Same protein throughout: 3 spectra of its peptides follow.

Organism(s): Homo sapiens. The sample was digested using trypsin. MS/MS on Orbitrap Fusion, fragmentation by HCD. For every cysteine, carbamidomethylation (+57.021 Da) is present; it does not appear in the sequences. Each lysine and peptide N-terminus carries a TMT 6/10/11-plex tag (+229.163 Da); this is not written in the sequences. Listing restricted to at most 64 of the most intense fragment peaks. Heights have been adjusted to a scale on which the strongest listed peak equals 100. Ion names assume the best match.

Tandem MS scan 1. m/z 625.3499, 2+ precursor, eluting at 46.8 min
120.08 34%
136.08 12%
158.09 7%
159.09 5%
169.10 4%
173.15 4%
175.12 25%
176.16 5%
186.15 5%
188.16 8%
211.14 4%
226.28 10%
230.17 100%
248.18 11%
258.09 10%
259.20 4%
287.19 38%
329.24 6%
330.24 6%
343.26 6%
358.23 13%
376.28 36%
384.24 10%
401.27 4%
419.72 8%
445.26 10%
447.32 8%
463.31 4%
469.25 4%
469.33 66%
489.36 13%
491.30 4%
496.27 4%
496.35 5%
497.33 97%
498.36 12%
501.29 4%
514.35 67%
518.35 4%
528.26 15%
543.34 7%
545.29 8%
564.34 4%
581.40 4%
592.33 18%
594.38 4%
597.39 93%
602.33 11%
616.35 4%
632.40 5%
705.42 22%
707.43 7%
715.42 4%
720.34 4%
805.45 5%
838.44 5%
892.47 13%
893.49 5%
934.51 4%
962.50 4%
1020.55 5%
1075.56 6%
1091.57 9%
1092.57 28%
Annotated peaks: 175.12: y1+ | 545.29: y4+ | 805.45: y6+ | 892.47: y7+ | 358.23: b1+ | 445.26: b2+ | 592.33: b3+ | 705.42: b4+ | 962.50: b6+ | 1075.56: b7+ | 158.09: y1-NH3+ | 528.26: y4-NH3+ | 330.24: a1+ | 564.34: a3+ | 616.35: precursor-H2O++ | 120.08: Imm-F | 230.17: whole tag
Rank 1: QSFLPCLR 0.99

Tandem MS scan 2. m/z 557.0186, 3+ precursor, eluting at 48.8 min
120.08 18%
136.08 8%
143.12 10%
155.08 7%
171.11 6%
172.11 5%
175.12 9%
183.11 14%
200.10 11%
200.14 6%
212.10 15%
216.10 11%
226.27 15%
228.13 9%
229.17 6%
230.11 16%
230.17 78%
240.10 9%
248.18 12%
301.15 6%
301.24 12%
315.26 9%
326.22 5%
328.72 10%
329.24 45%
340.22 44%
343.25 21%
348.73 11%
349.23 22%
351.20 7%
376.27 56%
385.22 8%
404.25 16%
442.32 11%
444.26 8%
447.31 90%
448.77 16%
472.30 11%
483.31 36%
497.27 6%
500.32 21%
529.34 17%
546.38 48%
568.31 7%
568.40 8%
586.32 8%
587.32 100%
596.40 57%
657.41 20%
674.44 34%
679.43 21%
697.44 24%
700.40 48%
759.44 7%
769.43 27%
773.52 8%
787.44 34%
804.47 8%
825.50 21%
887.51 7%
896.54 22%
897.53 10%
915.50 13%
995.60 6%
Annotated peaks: 376.27: y1+ | 447.31: y2+ | 546.38: y3+ | 674.44: y4+ | 329.24: b1+ | 483.31: b3+ | 596.40: b4+ | 697.44: b5+ | 825.50: b6+ | 896.54: b7+ | 995.60: b8+ | 657.41: y4-NH3+ | 679.43: b5-H2O+ | 301.24: a1+ | 568.40: a4+ | 301.15: internal TQA | 497.27: internal PGLTQ | 568.31: internal PGLTQA | 230.17: whole tag
Rank 1: VPGLTQAVQVAK 0.99

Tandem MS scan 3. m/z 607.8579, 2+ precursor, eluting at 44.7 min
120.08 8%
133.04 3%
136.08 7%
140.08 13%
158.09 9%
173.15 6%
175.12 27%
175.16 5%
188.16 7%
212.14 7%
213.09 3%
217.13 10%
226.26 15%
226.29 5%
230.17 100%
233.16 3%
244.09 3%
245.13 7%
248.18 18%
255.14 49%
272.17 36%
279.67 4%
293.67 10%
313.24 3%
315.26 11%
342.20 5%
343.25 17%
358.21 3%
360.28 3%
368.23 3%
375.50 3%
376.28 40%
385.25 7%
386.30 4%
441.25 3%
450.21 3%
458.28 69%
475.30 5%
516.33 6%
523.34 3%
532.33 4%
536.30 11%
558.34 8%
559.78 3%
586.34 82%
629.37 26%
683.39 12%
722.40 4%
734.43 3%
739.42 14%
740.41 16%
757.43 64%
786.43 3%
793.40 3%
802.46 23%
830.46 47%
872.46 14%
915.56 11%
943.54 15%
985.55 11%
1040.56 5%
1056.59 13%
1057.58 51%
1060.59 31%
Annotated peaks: 175.12: y1+ | 272.17: y2+ | 385.25: y3+ | 532.33: y4+ | 629.37: y5+ | 757.43: y6+ | 872.46: y7+ | 343.25: b1+ | 458.28: b2+ | 586.34: b3+ | 683.39: b4+ | 830.46: b5+ | 943.54: b6+ | 158.09: y1-NH3+ | 255.14: y2-NH3+ | 368.23: y3-NH3+ | 740.41: y6-NH3+ | 315.26: a1+ | 558.34: a3+ | 802.46: a5+ | 217.13: internal PF-CO | 244.09: internal DQ | 245.13: internal PF | 358.21: internal PFI | 120.08: Imm-F | 230.17: whole tag
Rank 1: LDQPFIPR 0.99

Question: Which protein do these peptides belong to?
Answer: Kinesin-like protein KIF18B (KIF18B, Q86Y91).

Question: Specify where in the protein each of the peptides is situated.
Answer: VPGLTQAVQVAK (238-249), QSFLPCLR (652-659), LDQPFIPR (752-759).

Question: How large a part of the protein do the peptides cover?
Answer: Of the 852 residues in the protein, the peptides cover 28, or 3%.